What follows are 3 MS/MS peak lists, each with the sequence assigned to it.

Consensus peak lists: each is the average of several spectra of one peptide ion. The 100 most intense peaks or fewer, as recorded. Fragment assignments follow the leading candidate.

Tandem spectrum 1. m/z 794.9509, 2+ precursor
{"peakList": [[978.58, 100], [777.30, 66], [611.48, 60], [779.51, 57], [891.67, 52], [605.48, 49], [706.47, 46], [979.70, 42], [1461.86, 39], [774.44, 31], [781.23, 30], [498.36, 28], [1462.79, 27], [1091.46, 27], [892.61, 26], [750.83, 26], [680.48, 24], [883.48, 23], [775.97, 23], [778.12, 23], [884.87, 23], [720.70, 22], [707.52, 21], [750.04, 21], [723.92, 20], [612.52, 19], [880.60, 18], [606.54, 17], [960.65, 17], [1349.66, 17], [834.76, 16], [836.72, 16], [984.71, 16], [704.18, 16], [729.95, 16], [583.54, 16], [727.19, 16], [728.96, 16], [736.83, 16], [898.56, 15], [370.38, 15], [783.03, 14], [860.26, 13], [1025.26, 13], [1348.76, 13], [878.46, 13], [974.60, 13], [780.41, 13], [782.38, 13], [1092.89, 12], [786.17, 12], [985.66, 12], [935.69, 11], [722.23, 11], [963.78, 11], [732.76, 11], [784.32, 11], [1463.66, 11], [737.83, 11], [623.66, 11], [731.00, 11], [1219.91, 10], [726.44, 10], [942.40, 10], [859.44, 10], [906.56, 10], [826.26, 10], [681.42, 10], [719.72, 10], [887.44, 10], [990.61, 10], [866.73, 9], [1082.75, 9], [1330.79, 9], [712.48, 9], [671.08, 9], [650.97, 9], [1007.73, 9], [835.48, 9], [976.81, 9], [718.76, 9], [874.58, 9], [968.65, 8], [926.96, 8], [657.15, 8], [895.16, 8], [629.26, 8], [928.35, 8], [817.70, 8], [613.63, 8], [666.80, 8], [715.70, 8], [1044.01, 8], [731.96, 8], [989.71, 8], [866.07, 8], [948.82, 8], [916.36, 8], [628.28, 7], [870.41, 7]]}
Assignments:
y9 978.58
b5 611.48
y8 891.67
y5 605.48
y6 706.47
y9 M+1 979.70
y13 1461.86
b4 498.36
y13 M+1 1462.79
y8 M+1 892.61
b6-H2O 680.48
b8 883.48
y6 M+1 707.52
b5 M+1 612.52
y5 M+1 606.54
b3 370.38
y12 1348.76
parent-H2O++ 786.17
y12-H2O 1330.79
Rank 1: (+28.03)-VLEQLSGQTPVFSK(+28.03) (99%)

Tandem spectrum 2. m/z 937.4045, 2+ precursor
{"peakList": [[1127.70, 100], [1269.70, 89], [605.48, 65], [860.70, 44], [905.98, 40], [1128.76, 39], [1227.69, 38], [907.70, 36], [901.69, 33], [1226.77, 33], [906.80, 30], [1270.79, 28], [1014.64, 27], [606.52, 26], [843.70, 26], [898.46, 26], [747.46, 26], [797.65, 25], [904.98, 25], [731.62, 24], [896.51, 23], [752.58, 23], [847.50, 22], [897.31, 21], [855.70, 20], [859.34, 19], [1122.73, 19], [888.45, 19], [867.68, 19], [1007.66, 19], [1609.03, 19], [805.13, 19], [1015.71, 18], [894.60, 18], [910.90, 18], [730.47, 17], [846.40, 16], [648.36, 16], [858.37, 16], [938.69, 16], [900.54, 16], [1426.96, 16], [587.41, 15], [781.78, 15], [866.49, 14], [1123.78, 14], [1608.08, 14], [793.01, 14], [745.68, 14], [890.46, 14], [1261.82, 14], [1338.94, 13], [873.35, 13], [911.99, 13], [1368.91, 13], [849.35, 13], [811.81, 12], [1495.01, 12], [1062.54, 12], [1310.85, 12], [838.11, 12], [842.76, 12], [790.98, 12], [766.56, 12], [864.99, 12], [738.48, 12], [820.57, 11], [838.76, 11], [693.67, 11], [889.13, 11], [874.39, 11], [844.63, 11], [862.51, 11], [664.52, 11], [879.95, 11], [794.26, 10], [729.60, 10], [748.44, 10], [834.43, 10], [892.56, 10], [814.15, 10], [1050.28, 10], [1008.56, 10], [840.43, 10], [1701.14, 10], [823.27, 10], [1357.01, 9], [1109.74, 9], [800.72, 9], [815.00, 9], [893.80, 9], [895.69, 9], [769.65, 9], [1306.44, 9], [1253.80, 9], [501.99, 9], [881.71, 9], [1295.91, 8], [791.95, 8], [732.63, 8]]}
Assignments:
y9 1127.70
b11 1269.70
y5 605.48
b8 860.70
y9 M+1 1128.76
y10 1226.77
b11 M+1 1270.79
y8 1014.64
y5 M+1 606.52
b7 747.46
y6 752.58
y7 867.68
b9 1007.66
y8 M+1 1015.71
b7-NH3 730.47
b6 648.36
y12 1426.96
y5-H2O 587.41
b7 M+1 748.44
b9 M+1 1008.56
Rank 1: GNEM(+15.99)AEVLM(+15.99)DFPQLTM(+15.99) (99%)

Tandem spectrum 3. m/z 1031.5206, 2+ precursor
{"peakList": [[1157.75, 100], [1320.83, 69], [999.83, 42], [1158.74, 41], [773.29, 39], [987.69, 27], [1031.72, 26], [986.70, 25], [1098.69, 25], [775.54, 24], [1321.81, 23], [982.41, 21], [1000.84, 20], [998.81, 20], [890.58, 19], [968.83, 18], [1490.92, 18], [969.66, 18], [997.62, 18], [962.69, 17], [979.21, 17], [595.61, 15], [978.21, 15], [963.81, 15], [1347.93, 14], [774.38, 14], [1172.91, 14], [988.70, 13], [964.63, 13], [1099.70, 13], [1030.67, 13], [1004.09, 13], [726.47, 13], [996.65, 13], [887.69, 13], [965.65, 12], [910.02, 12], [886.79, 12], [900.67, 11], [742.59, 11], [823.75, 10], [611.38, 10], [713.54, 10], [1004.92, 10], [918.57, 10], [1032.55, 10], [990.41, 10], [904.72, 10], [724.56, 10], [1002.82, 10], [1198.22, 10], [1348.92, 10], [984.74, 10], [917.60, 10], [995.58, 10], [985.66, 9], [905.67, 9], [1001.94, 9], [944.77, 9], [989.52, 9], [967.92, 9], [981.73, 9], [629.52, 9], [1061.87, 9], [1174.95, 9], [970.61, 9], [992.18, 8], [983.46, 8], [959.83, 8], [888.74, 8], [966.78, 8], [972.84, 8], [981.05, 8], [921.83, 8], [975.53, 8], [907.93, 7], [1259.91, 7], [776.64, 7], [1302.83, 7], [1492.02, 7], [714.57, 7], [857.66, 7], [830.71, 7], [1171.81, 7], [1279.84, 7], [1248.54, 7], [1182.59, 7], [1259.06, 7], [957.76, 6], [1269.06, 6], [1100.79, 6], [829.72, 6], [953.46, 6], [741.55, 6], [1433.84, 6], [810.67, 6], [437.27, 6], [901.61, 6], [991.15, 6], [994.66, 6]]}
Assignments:
y11 1157.75
y12 1320.83
y11 M+1 1158.74
y7 775.54
y12 M+1 1321.81
y8 890.58
y14 1490.92
b11 1172.91
b7 742.59
b6-H2O 611.38
b7-H2O 724.56
b9-H2O 984.74
b6 629.52
y7 M+1 776.64
y12-H2O 1302.83
y14 M+1 1492.02
y13 1433.84
Rank 1: Q(+0.98)ISELGIYPAVDPLDSTSR (99%)

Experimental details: The sample under study is from Arabidopsis thaliana. Fragment ions were generated by CID. Expect fragment mass errors of up to 0.5 m/z.